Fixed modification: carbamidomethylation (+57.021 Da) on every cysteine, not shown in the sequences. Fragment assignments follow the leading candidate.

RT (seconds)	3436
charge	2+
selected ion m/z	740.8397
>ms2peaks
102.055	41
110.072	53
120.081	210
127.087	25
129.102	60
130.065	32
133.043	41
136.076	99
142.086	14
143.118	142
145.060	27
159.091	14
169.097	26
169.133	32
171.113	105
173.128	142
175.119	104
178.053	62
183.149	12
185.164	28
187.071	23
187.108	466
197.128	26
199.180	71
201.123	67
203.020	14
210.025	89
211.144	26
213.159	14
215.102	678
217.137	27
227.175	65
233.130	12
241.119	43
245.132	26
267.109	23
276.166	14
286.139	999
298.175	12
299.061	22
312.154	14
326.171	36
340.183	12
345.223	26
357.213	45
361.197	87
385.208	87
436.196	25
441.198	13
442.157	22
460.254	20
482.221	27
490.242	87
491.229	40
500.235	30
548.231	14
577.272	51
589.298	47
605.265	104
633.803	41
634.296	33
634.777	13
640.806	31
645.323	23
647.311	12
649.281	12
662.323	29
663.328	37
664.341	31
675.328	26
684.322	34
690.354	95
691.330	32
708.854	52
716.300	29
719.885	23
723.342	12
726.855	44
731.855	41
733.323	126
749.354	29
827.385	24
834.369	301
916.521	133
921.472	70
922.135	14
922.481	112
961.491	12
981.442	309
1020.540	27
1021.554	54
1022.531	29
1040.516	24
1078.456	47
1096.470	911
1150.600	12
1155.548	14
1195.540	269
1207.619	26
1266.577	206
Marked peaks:
175.119	y1+
361.197	y2+
490.242	y3+
605.265	y4+
733.323	y5+
834.369	y6+
981.442	y7+
491.229	y7++
1096.470	y8+
1195.540	y9+
1266.577	y10+
215.102	b2+
286.139	b3+
385.208	b4+
500.235	b5+
647.311	b6+
716.300	y5-NH3+
1078.456	y8-H2O+
482.221	b5-H2O+
187.108	a2+
357.213	a4+
143.118	internal VA-CO
171.113	internal VA
102.055	E immonium
120.081	F immonium
159.091	W immonium
Sequences that fit:
1. DVAVDFTQDEWR (confidence 99%)
Theoretical neutral mass: 1479.6630 Da; Precursor mass error: +1.2 ppm; Intensity explained: 67%; Bonds covered: 10 of 11; Protein match: Zinc finger protein 133 (ZNF133, P52736); Taxon: Homo sapiens; Measured neutral mass: 1479.665 Da; Order not shown by the fragments: D1-V2

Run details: Taxon: Homo sapiens. The sample: strain: HEK293T; material: cells; genotype: FLAG-KAP1 overexpression. Proteolytic enzyme: trypsin. Which instrument and fragmentation? Q Exactive and HCD.